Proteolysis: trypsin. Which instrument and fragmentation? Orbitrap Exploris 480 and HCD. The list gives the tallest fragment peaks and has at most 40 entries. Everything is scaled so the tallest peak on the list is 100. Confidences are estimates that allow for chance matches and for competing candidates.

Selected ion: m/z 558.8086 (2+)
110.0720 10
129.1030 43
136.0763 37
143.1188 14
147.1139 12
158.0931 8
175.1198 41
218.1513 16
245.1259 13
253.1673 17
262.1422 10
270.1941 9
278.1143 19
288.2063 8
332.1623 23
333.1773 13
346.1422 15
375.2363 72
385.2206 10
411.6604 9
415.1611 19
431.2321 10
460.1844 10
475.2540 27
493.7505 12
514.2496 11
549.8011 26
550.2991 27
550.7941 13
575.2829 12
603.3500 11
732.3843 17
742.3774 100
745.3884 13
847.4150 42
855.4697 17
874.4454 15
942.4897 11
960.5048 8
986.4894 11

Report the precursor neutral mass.
The value is 1115.603 Da, the product of (m/z − 1.00728) and 2.

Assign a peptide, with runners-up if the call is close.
{"LRDELDLSR": "very high, 99%"}

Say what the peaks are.
742.3774 (b6) | 375.2363 (y3) | 847.4150 (y7) | 175.1198 (y1) | 550.2991 (precursor-NH3^2+) | 549.8011 (precursor-H2O^2+) | 732.3843 (y6) | 253.1673 (b2-NH3) | 855.4697 (b7) | 245.1259 (y2-NH3) | 493.7505 (y8-NH3^2+) | 942.4897 (b8) | 986.4894 (y8-NH3) | 603.3500 (y5) | 385.2206 (b3) | 270.1941 (b2) | 158.0931 (y1-NH3)

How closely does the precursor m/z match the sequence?
The theoretical value, m/z 558.8040, yields a relative error of +8.2 ppm.

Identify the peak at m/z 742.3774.
The annotation at m/z 742.3774 is b6, which stands for the first 6 residues (LRDELD), charge 1+.